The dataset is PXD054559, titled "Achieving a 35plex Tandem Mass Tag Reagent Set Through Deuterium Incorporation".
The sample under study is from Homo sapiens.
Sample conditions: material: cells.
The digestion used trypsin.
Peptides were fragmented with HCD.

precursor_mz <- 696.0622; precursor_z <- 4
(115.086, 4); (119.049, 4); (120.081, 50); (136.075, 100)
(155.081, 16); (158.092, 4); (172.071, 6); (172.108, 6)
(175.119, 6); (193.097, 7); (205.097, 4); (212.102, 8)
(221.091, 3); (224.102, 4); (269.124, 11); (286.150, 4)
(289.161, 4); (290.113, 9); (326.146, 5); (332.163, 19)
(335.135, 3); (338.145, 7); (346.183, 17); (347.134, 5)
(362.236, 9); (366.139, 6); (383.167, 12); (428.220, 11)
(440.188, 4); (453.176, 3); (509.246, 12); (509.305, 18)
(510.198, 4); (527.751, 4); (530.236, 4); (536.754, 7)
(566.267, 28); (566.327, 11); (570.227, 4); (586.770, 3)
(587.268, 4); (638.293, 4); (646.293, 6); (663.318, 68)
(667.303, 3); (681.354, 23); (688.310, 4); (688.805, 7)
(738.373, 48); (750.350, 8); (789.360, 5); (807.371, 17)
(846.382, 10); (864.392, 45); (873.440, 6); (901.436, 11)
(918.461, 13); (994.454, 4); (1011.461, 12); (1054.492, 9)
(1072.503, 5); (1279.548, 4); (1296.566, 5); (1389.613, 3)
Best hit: no peptide assigned
Neutral mass: 2780.220 Da